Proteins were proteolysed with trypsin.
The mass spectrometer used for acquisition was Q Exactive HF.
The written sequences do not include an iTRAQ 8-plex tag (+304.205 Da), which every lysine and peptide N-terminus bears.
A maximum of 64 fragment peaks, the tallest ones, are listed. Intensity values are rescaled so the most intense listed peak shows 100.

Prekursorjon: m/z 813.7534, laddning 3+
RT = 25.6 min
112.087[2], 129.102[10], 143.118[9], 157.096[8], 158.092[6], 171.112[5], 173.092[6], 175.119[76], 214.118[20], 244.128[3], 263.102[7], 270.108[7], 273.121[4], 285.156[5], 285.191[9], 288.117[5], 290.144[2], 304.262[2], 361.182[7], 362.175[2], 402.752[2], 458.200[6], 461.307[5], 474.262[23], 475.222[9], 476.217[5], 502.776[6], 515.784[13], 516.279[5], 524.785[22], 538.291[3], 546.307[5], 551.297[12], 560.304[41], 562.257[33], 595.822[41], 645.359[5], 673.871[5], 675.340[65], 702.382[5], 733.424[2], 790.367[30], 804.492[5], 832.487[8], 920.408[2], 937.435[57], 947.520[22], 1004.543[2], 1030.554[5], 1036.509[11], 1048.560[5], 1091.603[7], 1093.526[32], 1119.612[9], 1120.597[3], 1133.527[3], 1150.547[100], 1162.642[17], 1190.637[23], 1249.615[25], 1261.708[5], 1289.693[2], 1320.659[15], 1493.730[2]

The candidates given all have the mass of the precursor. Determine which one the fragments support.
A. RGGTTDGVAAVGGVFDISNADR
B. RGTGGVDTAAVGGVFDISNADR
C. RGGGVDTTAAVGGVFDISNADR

Selected: B, RGTGGVDTAAVGGVFDISNADR.

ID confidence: very strong
Fragment assignments:
175.119,y1
290.144,y2
361.182,y3
475.222,y4
562.257,y5
675.340,y6
790.367,y7
937.435,y8
1036.509,y9
1093.526,y10
1150.547,y11
1249.615,y12
1320.659,y13
461.307,b1
733.424,b5
832.487,b6
947.520,b7
474.262,b7^2
1048.560,b8
524.785,b8^2
1119.612,b9
560.304,b9^2
1190.637,b10
595.822,b10^2
1289.693,b11
645.359,b11^2
673.871,b12^2
702.382,b13^2
158.092,y1-17
273.121,y2-17
458.200,y4-17
920.408,y8-17
1133.527,y11-17
1030.554,b8-18
515.784,b8-18^2
516.279,b8-17^2
551.297,b9-18^2
804.492,a6
1091.603,a9
1162.642,a10
1261.708,a11
129.102,internal GV-28
143.118,internal AV-28
157.096,internal GV
171.112,internal AV
173.092,internal TA
214.118,internal GGV
244.128,internal TAA
263.102,internal FD
270.108,internal DTA-18
285.156,internal AVGG
288.117,internal DTA
112.087,imm(R-17)